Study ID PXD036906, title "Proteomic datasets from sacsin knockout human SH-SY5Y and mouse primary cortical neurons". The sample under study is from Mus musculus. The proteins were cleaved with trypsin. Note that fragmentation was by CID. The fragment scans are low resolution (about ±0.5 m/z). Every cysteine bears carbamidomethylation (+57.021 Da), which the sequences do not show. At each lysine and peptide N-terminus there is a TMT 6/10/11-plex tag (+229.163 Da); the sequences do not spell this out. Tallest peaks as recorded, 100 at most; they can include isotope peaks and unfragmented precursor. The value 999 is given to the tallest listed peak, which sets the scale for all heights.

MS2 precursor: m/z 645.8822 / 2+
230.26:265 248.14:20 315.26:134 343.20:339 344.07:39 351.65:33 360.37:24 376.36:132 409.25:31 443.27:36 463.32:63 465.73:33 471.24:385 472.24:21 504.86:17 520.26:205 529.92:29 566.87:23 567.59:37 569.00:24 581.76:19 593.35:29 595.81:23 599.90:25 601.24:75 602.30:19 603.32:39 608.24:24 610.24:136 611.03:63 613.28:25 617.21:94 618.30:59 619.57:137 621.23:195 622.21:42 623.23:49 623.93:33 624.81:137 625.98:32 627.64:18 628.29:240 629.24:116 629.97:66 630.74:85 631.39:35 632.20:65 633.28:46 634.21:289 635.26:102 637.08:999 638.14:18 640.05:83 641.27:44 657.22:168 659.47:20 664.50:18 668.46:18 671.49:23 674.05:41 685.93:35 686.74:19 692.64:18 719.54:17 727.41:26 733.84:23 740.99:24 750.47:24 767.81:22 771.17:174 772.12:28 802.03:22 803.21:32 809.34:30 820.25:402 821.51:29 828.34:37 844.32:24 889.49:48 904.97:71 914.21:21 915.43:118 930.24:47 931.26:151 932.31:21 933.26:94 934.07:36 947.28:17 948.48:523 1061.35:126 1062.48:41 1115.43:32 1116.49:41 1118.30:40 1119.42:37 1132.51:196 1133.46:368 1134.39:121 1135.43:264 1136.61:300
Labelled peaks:
* 315.26 = a1+
* 343.20 = b1+
* 376.36 = y1+
* 443.27 = a2+
* 463.32 = y2+
* 471.24 = b2+
* 472.24 = b2+ 13C
* 520.26 = y3+
* 617.21 = y4-NH3+
* 634.21 = y4+
* 635.26 = y4+ 13C
* 637.08 = precursor-H2O++
* 657.22 = b3+
* 771.17 = b4+
* 772.12 = b4+ 13C
* 820.25 = y5+
* 828.34 = b5+
* 915.43 = b6+
* 948.48 = y6+
Putative peptide: LQWNGSK
Estimated probability: 0.99
Modified residues: only the fixed ones
Formula: C53[13C]8H97N13[15N]2O15
Error: +0.1 ppm
Bond coverage: 6 of 6
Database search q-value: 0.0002
From protein: Sodium channel regulatory subunit beta-3 (Scn3b, Q8BHK2)
Protein positions: 92-98
Species: Mus musculus
Precursor neutral mass: 1289.750 Da